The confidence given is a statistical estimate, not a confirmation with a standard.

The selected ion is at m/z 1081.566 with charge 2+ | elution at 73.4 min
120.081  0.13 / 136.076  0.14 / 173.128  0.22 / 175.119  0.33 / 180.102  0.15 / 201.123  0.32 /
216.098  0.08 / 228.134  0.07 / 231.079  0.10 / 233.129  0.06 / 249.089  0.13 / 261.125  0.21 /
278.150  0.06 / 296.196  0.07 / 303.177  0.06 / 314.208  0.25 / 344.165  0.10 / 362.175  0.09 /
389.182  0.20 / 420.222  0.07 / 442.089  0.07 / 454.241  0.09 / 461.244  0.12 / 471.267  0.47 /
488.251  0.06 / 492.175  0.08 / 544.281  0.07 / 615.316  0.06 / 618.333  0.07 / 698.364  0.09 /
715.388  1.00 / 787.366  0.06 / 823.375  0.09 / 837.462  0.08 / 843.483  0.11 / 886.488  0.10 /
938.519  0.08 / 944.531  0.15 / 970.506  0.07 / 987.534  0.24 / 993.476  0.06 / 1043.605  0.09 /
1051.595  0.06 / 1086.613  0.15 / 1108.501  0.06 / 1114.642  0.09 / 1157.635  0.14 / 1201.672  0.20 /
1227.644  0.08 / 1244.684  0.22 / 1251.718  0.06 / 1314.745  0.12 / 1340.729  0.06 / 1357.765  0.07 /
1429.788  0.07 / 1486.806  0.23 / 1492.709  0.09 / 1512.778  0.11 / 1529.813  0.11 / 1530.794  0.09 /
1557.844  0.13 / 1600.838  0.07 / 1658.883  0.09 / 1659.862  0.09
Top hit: SIIM[Oxidation]TAGDLSAVTK[Carbamyl]PFPAQR 0.85
Mods: oxidation on M4 and carbamylation on K14
Molecular formula: C94H156N26O30S
Monoisotopic mass: 2161.1201 Da
Explained intensity: 64%
Backbone bonds with an ion: 16 of 19
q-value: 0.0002
Order taken from the database: S1-I2, G7-D8, P17-A18
Ions assigned:
* 175.12 = y1
* 303.18 = y2
* 471.27 = y4
* 618.33 = y5
* 715.39 = y6
* 886.49 = y7
* 987.53 = y8
* 1086.61 = y9
* 1157.64 = y10
* 1244.68 = y11
* 1357.77 = y12
* 1529.81 = y14
* 1600.84 = y15
* 201.12 = b2
* 314.21 = b3
* 461.24 = b4
* 454.24 = y4-NH3
* 698.36 = y6-NH3
* 970.51 = y8-NH3
* 1227.64 = y11-NH3
* 1340.73 = y12-NH3
* 1512.78 = y14-NH3
* 296.20 = b3-H2O
* 544.28 = b5-H2O
* 615.32 = b6-H2O
* 787.37 = b8-H2O
* 173.13 = a2
* 231.08 = internal M[Oxidation]T-H2O
* 249.09 = internal M[Oxidation]T
* 261.13 = internal IM[Oxidation]
* 344.17 = internal IM[Oxidation]T-H2O
* 362.18 = internal IM[Oxidation]T
* 120.08 = imm(F)

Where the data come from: Proteins were subjected to digestion with trypsin.